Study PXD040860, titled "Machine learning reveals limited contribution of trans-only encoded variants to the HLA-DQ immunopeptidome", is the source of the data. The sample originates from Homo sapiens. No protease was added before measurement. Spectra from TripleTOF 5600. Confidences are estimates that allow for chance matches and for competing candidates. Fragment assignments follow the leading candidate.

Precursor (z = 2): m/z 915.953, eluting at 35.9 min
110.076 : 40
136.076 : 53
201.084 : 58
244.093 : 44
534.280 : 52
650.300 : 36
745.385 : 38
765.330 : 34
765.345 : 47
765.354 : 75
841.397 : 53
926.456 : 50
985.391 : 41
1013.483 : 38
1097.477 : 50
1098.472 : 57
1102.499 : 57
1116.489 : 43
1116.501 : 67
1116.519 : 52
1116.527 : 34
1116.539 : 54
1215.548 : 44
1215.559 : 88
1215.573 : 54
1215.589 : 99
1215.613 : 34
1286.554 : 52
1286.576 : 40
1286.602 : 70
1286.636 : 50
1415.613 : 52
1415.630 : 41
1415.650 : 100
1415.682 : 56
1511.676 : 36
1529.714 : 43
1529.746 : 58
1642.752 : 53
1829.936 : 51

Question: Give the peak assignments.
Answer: 534.280 is b4; 926.456 is b8; 1013.483 is b9 +S; 1116.489 is b10 +C; 1215.559 is b11 +V; 1286.602 is b12 +A; 1415.650 is b13 +E; 1529.714 is b14 +N; 765.345 is b14^2; 1642.752 is b15 +I; 745.385 is b7-H2O; 1098.472 is b10-H2O; 1511.676 is b14-H2O; 650.300 is int. PWHAGT; 136.076 is Y immonium

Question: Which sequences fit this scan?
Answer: LPWHAGTYSCVAENILG 99%

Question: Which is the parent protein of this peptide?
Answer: B-cell receptor CD22 (CD22, P20273), residues 387 to 403.

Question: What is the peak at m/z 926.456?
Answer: m/z: 926.456 | Ion: b8 | Description: the first 8 residues (LPWHAGTY), charge 1+

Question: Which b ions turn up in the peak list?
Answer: b4, b8, b9, b10, b11, b12, b13, b14 and b15.